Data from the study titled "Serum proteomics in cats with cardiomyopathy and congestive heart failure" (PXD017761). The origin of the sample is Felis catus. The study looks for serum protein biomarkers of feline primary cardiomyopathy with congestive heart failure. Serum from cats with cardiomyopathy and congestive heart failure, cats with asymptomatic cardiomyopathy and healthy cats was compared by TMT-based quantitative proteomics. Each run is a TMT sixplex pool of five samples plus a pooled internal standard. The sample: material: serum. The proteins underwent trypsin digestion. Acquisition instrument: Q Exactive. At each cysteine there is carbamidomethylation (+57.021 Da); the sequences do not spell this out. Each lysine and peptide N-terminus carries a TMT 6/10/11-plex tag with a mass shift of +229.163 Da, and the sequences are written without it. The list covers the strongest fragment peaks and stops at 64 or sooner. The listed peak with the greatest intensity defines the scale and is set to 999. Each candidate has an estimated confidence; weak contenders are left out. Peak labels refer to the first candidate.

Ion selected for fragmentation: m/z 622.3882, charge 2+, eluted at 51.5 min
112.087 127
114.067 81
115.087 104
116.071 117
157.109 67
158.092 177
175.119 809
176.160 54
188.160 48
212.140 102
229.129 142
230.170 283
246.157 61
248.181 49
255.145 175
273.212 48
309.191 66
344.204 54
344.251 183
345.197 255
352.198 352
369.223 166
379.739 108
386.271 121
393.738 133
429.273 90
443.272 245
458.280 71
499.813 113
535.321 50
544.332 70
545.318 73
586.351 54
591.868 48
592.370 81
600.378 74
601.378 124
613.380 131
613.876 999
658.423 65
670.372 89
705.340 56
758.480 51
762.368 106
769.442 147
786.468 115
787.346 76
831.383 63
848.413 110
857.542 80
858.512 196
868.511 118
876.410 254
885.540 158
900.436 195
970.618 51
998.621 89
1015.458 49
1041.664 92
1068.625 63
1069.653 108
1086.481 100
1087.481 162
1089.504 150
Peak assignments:
175.12 → y1 +R
246.16 → y2 +A
658.42 → y6
858.51 → y8 +AE
386.27 → b1 +R
586.35 → b3 +AE
344.20 → b4^2+ +T
786.47 → b5 +V
393.74 → b5^2+
885.54 → b6 +V
443.27 → b6^2+
998.62 → b7 +I
499.81 → b7^2+
1069.65 → b8 +A
157.11 → y1-H2O
158.09 → y1-NH3
229.13 → y2-NH3
670.37 → b4-NH3
769.44 → b5-NH3
868.51 → b6-NH3
857.54 → a6
1041.66 → a8
613.38 → prec-H2O^2+
613.88 → prec-NH3^2+
112.09 → immonium R-NH3
230.17 → intact tag
Best match: RAETVVIAR
Conf.: 99%
Chemical formula: C51[13C]4H99N16[15N]O15; Monoisotopic mass: 1242.7611 Da; Precursor mass error: +0.6 ppm; Share of listed intensity explained: 54%; Bond coverage: 7 of 8; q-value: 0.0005; Source protein: Pregnancy zone protein-like (PZP, A0ABI7YCX2); Stretches of unproven order: A2-E3